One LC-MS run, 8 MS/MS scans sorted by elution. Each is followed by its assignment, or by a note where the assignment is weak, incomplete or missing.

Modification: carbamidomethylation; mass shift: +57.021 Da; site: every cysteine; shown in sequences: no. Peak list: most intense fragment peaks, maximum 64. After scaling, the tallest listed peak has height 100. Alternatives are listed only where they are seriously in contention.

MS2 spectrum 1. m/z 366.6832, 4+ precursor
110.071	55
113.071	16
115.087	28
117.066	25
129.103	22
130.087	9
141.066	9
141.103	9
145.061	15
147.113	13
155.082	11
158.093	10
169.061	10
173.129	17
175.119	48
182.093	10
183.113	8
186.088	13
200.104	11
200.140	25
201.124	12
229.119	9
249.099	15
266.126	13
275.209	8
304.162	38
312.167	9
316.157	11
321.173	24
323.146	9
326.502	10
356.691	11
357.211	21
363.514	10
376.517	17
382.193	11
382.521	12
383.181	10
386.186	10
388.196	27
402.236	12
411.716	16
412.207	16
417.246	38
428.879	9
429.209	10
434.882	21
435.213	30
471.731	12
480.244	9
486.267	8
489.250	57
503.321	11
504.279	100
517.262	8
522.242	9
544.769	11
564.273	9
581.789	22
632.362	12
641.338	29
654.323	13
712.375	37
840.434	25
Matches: {"GSRGQ(+0.98)HQAHSLER": "more likely than not, 75%", "GSR(+0.98)GQHQAHSLER": "less likely, 10%", "GSRGQHQAHSLER as its M+1 isotope": "less likely, 5%"}
Peak annotations under the best match:
175.119  y1+
304.162  y2+
417.246  y3+
504.279  y4+
641.338  y5+
321.173  y5++
712.375  y6+
356.691  y6++
840.434  y7+
489.250  y8++
326.502  y8+++
145.061  b2+
158.093  y1-NH3+
486.267  y4-H2O+
312.167  y5-H2O++
411.716  y7-H2O++
412.207  y7-NH3++
480.244  y8-H2O++
544.769  y9-H2O++
117.066  a2+
173.129  internal SL-CO
183.113  internal SL-H2O
200.104  internal QA
201.124  internal SL
266.126  internal HQ
110.071  imm H

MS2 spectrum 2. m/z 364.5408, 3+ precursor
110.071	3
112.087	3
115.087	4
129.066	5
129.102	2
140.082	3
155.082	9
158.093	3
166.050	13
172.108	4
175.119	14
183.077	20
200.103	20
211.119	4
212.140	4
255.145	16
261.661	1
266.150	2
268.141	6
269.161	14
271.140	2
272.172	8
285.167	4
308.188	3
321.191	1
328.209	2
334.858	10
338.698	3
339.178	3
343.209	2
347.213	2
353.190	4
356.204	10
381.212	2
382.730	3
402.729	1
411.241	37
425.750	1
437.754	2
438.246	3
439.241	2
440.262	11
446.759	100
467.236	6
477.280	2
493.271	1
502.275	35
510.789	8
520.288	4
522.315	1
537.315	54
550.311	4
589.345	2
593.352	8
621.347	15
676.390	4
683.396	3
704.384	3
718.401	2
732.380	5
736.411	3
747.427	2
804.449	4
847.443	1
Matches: {"AQAGARPPAPR": "almost certain, 99%"}
Peak annotations:
175.119  y1+
272.172  y2+
343.209  y3+
172.108  y3++
440.262  y4+
537.315  y5+
269.161  y5++
347.213  y6++
382.730  y7++
411.241  y8++
446.759  y9++
510.789  y10++
200.103  b2+
271.140  b3+
158.093  y1-NH3+
255.145  y2-NH3+
520.288  y5-NH3+
676.390  y6-NH3+
338.698  y6-NH3++
747.427  y7-NH3+
804.449  y8-NH3+
402.729  y8-NH3++
438.246  y9-NH3++
502.275  y10-NH3++
183.077  b2-NH3+
732.380  b8-NH3+
129.066  internal AG
266.150  internal PPA
285.167  internal GAR
356.204  internal AGAR
112.087  imm R-NH3

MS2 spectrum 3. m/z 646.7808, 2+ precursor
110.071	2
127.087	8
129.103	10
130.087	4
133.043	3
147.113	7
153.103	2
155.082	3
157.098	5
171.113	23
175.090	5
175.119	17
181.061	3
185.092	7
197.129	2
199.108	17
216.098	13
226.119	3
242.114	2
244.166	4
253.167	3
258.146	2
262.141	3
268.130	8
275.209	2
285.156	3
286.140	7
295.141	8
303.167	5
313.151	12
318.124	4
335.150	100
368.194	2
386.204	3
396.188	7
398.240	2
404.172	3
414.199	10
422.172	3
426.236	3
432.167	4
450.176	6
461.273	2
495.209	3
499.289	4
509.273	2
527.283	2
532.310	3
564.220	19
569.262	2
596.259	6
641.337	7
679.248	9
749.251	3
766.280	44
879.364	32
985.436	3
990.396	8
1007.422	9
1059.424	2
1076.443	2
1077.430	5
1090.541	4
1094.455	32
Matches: {"TPSQLSDNN(+0.98)CR": "almost certain, 99%"}
Peak annotations:
175.119  y1+
335.150  y2+
450.176  y3+
564.220  y4+
679.248  y5+
766.280  y6+
879.364  y7+
1007.422  y8+
1094.455  y9+
596.259  y10++
199.108  b2+
286.140  b3+
414.199  b4+
527.283  b5+
318.124  y2-NH3+
432.167  y3-H2O+
749.251  y6-NH3+
990.396  y8-NH3+
495.209  y8-H2O++
1076.443  y9-H2O+
1077.430  y9-NH3+
268.130  b3-H2O+
396.188  b4-H2O+
509.273  b5-H2O+
171.113  a2+
258.146  a3+
386.204  a4+
499.289  a5+
157.098  internal PS-CO
185.092  internal PS
216.098  internal SQ
295.141  internal PSQ-H2O
313.151  internal PSQ
426.236  internal PSQL
133.043  imm C(cam)

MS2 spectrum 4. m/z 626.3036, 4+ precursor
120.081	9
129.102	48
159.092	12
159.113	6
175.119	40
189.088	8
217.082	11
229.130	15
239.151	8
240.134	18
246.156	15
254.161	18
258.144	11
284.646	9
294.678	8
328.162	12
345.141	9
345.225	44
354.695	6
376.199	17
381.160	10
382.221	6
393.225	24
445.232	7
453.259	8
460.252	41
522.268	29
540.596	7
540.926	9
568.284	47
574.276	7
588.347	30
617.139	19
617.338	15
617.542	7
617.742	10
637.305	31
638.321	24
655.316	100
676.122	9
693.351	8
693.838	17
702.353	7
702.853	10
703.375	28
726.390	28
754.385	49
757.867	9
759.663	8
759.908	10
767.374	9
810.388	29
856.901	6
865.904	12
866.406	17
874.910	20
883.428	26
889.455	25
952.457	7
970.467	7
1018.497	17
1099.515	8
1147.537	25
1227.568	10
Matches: {"RPQAN(+0.98)SVESEQKEEWDKDVAR": "almost certain, 99%"}
Peak annotations:
175.119  y1+
246.156  y2+
345.225  y3+
460.252  y4+
588.347  y5+
294.678  y5++
703.375  y6+
889.455  y7+
445.232  y7++
1018.497  y8+
1147.537  y9+
574.276  y9++
638.321  y10++
702.353  y11++
810.388  y13++
540.596  y13+++
874.910  y14++
254.161  b2+
382.221  b3+
453.259  b4+
568.284  b5+
284.646  b5++
655.316  b6+
328.162  b6++
754.385  b7+
883.428  b8+
970.467  b9+
1227.568  b11+
229.130  y2-NH3+
693.351  y11-H2O++
693.838  y11-NH3++
757.867  y12-H2O++
865.904  y14-H2O++
637.305  b6-H2O+
866.406  b8-NH3+
952.457  b9-H2O+
726.390  a7+
189.088  internal ES-CO
217.082  internal ES
240.134  internal KE-H2O
258.144  internal KE
345.141  internal SEQ
159.092  imm W
540.926  y13+++ M+1
702.853  y11++ M+1

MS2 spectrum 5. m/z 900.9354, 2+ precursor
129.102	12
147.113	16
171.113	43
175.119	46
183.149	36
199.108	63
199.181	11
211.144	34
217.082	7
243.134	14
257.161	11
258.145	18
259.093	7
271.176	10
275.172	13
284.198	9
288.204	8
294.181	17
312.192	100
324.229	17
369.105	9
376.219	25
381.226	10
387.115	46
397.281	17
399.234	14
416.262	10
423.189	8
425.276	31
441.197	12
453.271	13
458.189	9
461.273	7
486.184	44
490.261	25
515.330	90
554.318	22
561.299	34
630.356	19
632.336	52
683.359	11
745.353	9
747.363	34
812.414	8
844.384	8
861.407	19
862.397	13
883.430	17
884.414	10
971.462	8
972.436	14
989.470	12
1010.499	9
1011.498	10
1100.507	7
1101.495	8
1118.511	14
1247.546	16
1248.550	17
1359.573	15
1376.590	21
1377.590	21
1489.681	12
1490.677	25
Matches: {"TPIIEEEQNN(+0.98)AANTQK": "almost certain, 98%"}
Peak annotations:
147.113  y1+
275.172  y2+
376.219  y3+
490.261  y4+
561.299  y5+
632.336  y6+
747.363  y7+
861.407  y8+
989.470  y9+
1118.511  y10+
1247.546  y11+
1376.590  y12+
1489.681  y13+
199.108  b2+
312.192  b3+
425.276  b4+
554.318  b5+
683.359  b6+
129.102  y1-H2O+
257.161  y2-H2O+
258.145  y2-NH3+
844.384  y8-NH3+
971.462  y9-H2O+
972.436  y9-NH3+
1100.507  y10-H2O+
1359.573  y12-NH3+
294.181  b3-H2O+
171.113  a2+
284.198  a3+
397.281  a4+
183.149  internal PI-CO
211.144  internal PI
243.134  internal IE
259.093  internal EE
324.229  internal PII
453.271  internal PIIE
1248.550  y11+ M+1
1377.590  y12+ M+1

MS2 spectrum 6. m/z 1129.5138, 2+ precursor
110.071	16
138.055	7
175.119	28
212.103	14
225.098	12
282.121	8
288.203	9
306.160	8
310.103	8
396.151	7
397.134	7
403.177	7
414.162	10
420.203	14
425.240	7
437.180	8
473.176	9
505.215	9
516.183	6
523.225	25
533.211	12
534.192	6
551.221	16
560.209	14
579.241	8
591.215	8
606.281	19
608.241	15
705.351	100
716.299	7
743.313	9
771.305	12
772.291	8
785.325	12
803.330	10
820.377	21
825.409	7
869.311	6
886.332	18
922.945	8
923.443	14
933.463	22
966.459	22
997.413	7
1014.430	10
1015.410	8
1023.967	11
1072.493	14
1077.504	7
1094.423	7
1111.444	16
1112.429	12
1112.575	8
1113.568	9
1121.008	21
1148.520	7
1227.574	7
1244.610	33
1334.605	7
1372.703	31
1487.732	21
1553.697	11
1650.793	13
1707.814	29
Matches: {"NPDSHGYDKDPVLDVWNMR": "highly likely, 90%"}
Peak annotations:
175.119  y1+
306.160  y2+
420.203  y3+
606.281  y4+
705.351  y5+
820.377  y6+
933.463  y7+
1244.610  y10+
1372.703  y11+
1487.732  y12+
1650.793  y13+
1707.814  y14+
922.945  y15++
966.459  y16++
1023.967  y17++
1072.493  y18++
212.103  b2+
414.162  b4+
551.221  b5+
608.241  b6+
771.305  b7+
886.332  b8+
1014.430  b9+
1553.697  b14+
403.177  y3-NH3+
1227.574  y10-NH3+
310.103  b3-NH3+
396.151  b4-H2O+
397.134  b4-NH3+
533.211  b5-H2O+
534.192  b5-NH3+
591.215  b6-NH3+
869.311  b8-NH3+
1111.444  b10-H2O+
1112.429  b10-NH3+
523.225  a5+
743.313  a7+
1121.008  parent-NH3++
225.098  internal SH
282.121  internal SHG
425.240  internal DPVL
437.180  internal PDSH
473.176  internal HGYD
110.071  imm H
923.443  y15++ M+1

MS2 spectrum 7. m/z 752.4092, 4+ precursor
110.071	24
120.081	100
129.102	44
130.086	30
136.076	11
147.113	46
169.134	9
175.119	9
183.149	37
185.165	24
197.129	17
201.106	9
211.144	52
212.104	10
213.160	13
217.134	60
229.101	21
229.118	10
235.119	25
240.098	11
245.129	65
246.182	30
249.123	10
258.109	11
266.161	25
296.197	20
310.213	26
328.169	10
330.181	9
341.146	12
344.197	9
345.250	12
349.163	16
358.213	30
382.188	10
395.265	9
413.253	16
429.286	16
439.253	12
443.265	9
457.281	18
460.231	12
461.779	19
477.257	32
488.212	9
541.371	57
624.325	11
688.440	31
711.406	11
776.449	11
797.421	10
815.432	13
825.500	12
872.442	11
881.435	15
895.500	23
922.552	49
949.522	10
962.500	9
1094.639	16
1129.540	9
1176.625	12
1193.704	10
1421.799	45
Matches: {"FPLVEQTFFPNHKPMVTAPHFPVVVK": "almost certain, 99%"}
Peak annotations:
147.113  y1+
246.182  y2+
345.250  y3+
541.371  y5+
688.440  y6+
825.500  y7+
413.253  y7++
922.552  y8+
461.779  y8++
1094.639  y10+
1193.704  y11+
1421.799  y13+
711.406  y13++
949.522  y17++
245.129  b2+
358.213  b3+
457.281  b4+
815.432  b7+
962.500  b8+
129.102  y1-H2O+
130.086  y1-NH3+
797.421  b7-H2O+
217.134  a2+
429.286  a4+
169.134  internal PV-CO
183.149  internal PL-CO
185.165  internal LV-CO
197.129  internal PV
201.106  internal PM-CO
211.144  internal PL
212.104  internal PN
213.160  internal LV
229.101  internal PM
229.118  internal VE
235.119  internal PH
240.098  internal EQ-H2O
249.123  internal TF
258.109  internal EQ
266.161  internal HK
296.197  internal PVV
310.213  internal PLV
328.169  internal PMV
344.197  internal FPV
349.163  internal PNH
382.188  internal PHF
395.265  internal PVVV
439.253  internal PLVE
443.265  internal FPVV
477.257  internal PNHK
110.071  imm H
120.081  imm F

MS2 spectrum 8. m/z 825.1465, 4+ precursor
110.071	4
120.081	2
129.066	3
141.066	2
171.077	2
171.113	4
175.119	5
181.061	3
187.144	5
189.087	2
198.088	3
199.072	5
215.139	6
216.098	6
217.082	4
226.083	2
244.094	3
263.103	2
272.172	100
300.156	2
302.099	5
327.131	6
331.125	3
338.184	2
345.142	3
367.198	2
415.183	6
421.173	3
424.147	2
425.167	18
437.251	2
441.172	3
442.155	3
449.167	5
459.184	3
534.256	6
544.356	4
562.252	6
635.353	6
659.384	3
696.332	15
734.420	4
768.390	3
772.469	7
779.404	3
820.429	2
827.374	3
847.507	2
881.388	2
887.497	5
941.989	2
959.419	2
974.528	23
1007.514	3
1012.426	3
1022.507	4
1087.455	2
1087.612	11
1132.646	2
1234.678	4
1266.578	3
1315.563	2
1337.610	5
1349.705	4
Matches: {"AGSENPSISLHVIGLN(+0.98)GPTHDLEMMPPDDPR": "more likely than not, 65%", "AGSENPSISLHVIGLNGPTHDLEMMPPDDPR as its M+1 isotope": "less likely, 20%"}
Peak annotations under the best match:
175.119  y1+
272.172  y2+
696.332  y6+
827.374  y7+
1087.455  y9+
1315.563  y11+
129.066  b2+
216.098  b3+
345.142  b4+
459.184  b5+
198.088  b3-H2O+
327.131  b4-H2O+
441.172  b5-H2O+
442.155  b5-NH3+
171.113  internal IG
189.087  internal SE-CO
199.072  internal SE-H2O
217.082  internal SE
226.083  internal EN-H2O
244.094  internal EN
331.125  internal SEN
338.184  internal SLH
425.167  internal PPDD
437.251  internal SLHV
635.353  internal PSISLH
110.071  imm H

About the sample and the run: The specimen is from Homo sapiens. Digestion protease: trypsin. Fragment ions were generated by HCD.